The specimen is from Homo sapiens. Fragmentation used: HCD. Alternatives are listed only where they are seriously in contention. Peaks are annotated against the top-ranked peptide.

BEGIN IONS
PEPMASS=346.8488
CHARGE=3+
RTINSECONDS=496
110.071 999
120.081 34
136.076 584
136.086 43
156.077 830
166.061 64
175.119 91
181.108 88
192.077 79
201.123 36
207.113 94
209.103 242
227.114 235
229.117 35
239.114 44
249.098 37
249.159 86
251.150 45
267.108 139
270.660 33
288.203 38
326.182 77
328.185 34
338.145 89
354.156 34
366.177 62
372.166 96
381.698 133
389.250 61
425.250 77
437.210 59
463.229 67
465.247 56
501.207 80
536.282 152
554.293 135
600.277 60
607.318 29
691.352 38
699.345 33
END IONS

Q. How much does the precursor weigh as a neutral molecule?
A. 1037.525 Da, obtained as 3 × (m/z − 1.00728).

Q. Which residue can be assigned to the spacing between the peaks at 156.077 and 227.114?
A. Peak-to-peak difference 71.037; matches alanine (A), residue mass 71.037.

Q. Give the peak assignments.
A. [(110.071, "immonium H"), (136.076, "immonium Y"), (156.077, "y1"), (201.123, "int(EV-28)"), (209.103, "y2-18"), (227.114, "y2"), (229.117, "int(EV)"), (239.114, "int(HE-28)"), (249.098, "int(HE-18)"), (249.159, "a2"), (267.108, "int(HE)"), (326.182, "y3"), (328.185, "int(EVV)"), (338.145, "int(AHE)"), (366.177, "int(HEV)"), (372.166, "int(YAH)"), (381.698, "y7^2"), (425.250, "y4"), (463.229, "y8^2"), (465.247, "int(HEVV)"), (501.207, "int(YAHE)"), (536.282, "y5-18"), (554.293, "y5"), (691.352, "y6")]

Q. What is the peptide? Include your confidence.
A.
- LYAHEVVAH (99%)

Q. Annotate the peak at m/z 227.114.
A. The peak at m/z 227.114 is assigned to y2, which represents the last 2 residues (AH), charge 1+.

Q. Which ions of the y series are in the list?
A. y1, y2, y3, y4, y5, y6, y7 and y8.

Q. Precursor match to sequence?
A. Calculated m/z 346.8504 implies an error of -4.7 ppm.

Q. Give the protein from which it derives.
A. Acyl-CoA dehydrogenase family member 11 (ACAD11, Q709F0), residues 664 to 672.